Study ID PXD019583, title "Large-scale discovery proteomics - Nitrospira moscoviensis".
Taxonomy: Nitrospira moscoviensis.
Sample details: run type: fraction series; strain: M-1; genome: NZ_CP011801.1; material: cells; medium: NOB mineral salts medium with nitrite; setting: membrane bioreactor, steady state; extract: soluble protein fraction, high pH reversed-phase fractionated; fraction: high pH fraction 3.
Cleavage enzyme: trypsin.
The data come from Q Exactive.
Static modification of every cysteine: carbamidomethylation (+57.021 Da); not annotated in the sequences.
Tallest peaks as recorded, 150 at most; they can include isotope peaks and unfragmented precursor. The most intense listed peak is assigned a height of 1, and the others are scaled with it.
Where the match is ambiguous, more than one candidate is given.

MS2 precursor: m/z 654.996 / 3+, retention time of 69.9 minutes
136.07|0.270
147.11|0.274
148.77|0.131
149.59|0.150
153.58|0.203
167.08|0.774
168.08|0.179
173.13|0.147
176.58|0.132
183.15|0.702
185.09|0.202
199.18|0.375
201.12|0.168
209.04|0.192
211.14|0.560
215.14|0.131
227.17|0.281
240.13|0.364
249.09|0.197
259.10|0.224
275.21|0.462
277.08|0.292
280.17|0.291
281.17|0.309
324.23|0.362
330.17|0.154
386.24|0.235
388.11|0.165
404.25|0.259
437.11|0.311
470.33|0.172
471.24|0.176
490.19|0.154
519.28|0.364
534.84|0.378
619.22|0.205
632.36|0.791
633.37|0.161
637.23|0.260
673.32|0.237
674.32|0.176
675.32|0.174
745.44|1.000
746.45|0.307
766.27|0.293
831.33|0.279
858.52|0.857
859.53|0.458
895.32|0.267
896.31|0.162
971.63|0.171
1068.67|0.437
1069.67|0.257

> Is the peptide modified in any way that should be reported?
Yes, the peptide is modified: oxidation on M1 and deamidation on N13.

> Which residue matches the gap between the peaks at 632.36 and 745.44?
The gap amounts to 113.08; the matching residue is leucine or isoleucine (L/I) at residue mass 113.08.

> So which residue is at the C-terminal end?
Lysine, symbol K.

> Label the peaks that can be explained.
147.11 y1 +K | 275.21 y2 +K | 404.25 y3 +E | 519.28 y4 +N[+0.9840] | 632.36 y5 +I | 745.44 y6 +L | 858.52 y7 +I | 971.63 y8 +L | 1068.67 y9 +P | 534.84 y9(2+) | 277.08 b2 +M[+15.9949]E | 437.11 b3 +C | 637.23 b5 +SL | 766.27 b6 +E | 895.32 b7 +E | 386.24 y3-H2O | 619.22 b5-H2O | 249.09 a2 | 173.13 int(SL-CO) | 183.15 int(PL-CO) | 199.18 int(LI-CO) | 201.12 int(SL) | 211.14 int(PL) | 227.17 int(LI) | 324.23 int(PLI) | 471.24 int(LIN[+0.9840]E) | 490.19 int(ECSL) | 633.37 y5 iso1 | 746.45 y6 iso1 | 1069.67 y9 iso1

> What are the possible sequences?
M[+15.9949]ECSLEEPLILIN[+0.9840]EKK (0.99)